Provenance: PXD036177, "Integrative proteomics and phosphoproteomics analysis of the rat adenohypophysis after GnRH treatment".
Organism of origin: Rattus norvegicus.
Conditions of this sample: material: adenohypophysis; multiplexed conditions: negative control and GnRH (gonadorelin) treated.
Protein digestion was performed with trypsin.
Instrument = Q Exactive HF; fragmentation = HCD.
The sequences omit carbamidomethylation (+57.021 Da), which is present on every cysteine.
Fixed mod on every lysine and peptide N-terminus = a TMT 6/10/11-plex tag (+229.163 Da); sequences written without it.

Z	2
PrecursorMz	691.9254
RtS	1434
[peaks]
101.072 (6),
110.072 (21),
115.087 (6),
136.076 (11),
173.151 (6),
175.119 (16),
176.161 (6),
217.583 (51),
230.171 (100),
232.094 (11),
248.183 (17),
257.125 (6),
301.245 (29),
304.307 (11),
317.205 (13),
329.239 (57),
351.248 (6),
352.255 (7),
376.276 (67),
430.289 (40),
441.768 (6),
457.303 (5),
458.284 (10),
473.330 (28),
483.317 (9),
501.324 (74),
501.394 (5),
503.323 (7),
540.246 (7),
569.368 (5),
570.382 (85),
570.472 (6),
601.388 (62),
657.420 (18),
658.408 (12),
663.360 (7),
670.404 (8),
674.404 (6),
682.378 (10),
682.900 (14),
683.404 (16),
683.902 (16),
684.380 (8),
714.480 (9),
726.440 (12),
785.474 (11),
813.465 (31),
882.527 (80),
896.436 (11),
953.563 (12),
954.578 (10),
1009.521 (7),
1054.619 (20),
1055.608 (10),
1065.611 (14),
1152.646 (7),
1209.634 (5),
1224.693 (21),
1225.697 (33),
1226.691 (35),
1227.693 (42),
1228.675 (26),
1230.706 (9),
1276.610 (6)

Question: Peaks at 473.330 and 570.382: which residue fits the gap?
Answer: Gap 97.052: proline (P), residue mass 97.053.

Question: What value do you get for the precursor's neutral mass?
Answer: 1381.836 Da [(m/z − 1.00728) × 2].

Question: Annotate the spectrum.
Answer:
y1+ 376.276
y2+ 473.330
y3+ 570.382
y4+ 657.420
y5+ 785.474
y6+ 882.527
y6++ 441.768
y7+ 953.563
y8+ 1054.619
b1+ 329.239
b2+ 430.289
b3+ 501.324
b5+ 726.440
b6+ 813.465
b3-H2O+ 483.317
a1+ 301.245
precursor-NH3++ 683.404
immonium Q 101.072
cleaved tag 230.171
precursor-NH3++ iso1 683.902

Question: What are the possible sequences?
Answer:
1. VTAPQSPPK | 99%

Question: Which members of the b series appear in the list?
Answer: b1, b2, b3, b5 and b6.

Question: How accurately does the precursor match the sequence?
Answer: Using the theoretical m/z of 691.9240, one obtains an error of +2.0 ppm.

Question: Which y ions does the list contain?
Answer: y1, y2, y3, y4, y5, y6, y7 and y8.

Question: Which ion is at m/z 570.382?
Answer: The annotation at m/z 570.382 is y3+, which stands for the last 3 residues (PPK), charge 1+.